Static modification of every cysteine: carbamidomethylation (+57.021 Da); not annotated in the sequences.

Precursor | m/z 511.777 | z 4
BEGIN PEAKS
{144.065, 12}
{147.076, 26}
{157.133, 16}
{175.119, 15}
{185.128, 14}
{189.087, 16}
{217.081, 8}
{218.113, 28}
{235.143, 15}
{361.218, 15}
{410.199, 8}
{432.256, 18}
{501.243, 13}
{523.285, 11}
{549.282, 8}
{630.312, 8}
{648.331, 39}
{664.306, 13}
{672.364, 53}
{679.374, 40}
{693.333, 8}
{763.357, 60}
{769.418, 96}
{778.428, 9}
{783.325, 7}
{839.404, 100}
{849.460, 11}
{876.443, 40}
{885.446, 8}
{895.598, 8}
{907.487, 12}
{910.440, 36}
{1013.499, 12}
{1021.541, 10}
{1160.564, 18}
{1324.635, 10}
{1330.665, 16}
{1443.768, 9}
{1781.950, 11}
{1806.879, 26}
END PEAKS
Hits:
  VYSEVHFTLAKPPSVVN(deam)R	moderate, 75%
  none of these	very low, 25%
Precursor neutral mass: 2043.079 Da
Fragment assignments:
m/z 175.119: y(1)
m/z 672.364: y(6)
m/z 769.418: y(7)
m/z 361.218: y(10)+++
m/z 1781.950: y(16)
m/z 235.143: a(2)

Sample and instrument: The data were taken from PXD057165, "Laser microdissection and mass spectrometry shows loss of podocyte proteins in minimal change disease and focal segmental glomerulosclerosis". Sample source (organism): Homo sapiens. Sample conditions: material: kidney glomeruli (laser-microdissected, FFPE biopsy); clinical group: membranous nephropathy. Proteins were cut into peptides with trypsin. The instrument was Q Exactive.